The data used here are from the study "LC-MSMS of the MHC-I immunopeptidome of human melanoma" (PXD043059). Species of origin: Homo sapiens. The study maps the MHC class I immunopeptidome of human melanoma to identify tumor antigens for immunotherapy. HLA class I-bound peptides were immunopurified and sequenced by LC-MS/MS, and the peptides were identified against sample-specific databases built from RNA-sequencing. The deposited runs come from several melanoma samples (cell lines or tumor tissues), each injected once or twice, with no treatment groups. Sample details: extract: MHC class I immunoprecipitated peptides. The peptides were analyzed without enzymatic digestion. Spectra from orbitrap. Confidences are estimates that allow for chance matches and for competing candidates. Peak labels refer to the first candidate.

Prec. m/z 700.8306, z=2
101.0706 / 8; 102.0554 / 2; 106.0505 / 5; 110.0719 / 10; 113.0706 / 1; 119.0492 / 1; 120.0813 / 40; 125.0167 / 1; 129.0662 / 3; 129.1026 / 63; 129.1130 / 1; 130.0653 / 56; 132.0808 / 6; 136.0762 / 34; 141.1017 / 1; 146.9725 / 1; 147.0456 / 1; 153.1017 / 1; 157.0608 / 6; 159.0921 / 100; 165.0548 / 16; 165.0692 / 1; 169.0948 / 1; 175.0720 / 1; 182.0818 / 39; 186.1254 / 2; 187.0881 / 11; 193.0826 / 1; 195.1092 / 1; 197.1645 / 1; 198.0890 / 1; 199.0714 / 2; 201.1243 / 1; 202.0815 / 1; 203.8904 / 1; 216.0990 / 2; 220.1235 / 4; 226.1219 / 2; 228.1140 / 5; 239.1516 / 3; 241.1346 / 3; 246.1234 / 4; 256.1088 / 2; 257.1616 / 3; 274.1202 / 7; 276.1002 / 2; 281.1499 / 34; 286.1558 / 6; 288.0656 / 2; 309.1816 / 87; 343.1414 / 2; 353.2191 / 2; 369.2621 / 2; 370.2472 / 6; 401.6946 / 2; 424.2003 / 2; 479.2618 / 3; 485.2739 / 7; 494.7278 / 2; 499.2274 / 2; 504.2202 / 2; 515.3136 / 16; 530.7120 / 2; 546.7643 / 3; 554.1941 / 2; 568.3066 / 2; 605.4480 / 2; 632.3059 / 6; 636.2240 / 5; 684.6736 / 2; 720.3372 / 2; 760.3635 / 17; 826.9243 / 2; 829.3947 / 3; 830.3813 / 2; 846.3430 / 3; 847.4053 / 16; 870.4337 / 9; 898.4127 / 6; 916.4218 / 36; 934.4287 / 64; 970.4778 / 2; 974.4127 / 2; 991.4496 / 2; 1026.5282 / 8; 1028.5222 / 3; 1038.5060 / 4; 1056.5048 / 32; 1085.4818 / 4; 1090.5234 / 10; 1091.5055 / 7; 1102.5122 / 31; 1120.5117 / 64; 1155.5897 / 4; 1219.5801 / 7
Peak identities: 182.0818 y1+, 281.1499 y2+, 257.1616 b2+, 370.2472 b3+, 485.2739 b4+, 632.3059 b5+, 760.3635 b6+, 847.4053 b7+, 424.2003 b7++, 934.4287 b8+, 1120.5117 b9+, 1219.5801 b10+, 239.1516 b2-H2O+, 353.2191 b3-NH3+, 568.3066 b5-CH4SO+, 829.3947 b7-H2O+, 830.3813 b7-NH3+, 870.4337 b8-CH4SO+, 916.4218 b8-H2O+, 1102.5122 b9-H2O+, 1155.5897 b10-CH4SO+, 157.0608 SS-H2O internal, 175.0720 SS internal, 198.0890 QS-H2O internal, 216.0990 QS internal, 246.1234 SW-CO internal, 256.1088 SW-H2O internal, 274.1202 SW internal, 276.1002 M[Oxidation]Q internal, 286.1558 WV internal, 101.0706 immonium Q, 136.0762 immonium Y, 159.0921 immonium W
Top hit: KQLDM[Oxidation]QSSWVY
Estimated confidence: secure, 99%
Modified residues: oxidation on M5
Monoisotopic mass: 1399.6442 Da
Precursor mass error: +1.7 ppm
Backbone bonds with an ion: 9 of 10
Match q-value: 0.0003
Species: Homo sapiens